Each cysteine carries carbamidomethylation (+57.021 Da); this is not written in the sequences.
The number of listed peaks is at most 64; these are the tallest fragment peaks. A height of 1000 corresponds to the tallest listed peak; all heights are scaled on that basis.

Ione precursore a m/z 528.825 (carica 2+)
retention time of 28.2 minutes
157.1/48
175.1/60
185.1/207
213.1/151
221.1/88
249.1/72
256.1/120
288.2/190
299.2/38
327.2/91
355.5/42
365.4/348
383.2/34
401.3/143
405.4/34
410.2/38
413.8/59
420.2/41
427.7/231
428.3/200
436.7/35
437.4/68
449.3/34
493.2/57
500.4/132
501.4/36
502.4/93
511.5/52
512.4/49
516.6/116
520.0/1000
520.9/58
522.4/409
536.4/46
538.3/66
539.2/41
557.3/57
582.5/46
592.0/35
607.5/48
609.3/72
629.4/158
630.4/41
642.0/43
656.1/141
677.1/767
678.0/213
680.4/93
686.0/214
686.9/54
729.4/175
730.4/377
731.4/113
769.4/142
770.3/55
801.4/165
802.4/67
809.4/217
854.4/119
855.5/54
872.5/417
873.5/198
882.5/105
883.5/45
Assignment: ALAATEVIIR (99%)
Theoretical neutral mass: 1055.6339 Da; Backbone bonds with an ion: 8 of 9; Taxon: Eubacterium limosum; Order not shown by the fragments: V7-I8
Explained peaks:
- y1, 175.1
- b2, 185.1
- b3, 256.1
- y2, 288.2
- a4, 299.2
- b4, 327.2
- y3-H2O, 383.2
- y3 or y7++, 401.3
- b5-H2O, 410.2
- b5, 428.3
- y8++, 436.7
- y9++, 493.2
- y4, 500.4
- y4 M+1, 501.4
- p-H2O++, 520.0
- b6, 557.3
- y5, 629.4
- y5 M+1, 630.4
- y6, 730.4
- y6 M+1, 731.4
- b8, 769.4
- b8 M+1, 770.3
- y7, 801.4
- y7 M+1, 802.4
- y8-H2O, 854.4
- y8, 872.5
- y8 M+1, 873.5
- b9, 882.5
- b9 M+1, 883.5

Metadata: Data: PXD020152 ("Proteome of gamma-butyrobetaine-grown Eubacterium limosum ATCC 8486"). Material from Eubacterium limosum was analysed. The sample: strain: ATCC 8486; genome: CP019962.1; material: cells; treatment: gamma-butyrobetaine as growth substrate; dose: 50 mM; medium: defined anaerobic low salt medium. Enzyme: trypsin. The instrument in this experiment was Orbitrap Fusion. Fragment masses are of low resolution, good to about 0.5 m/z.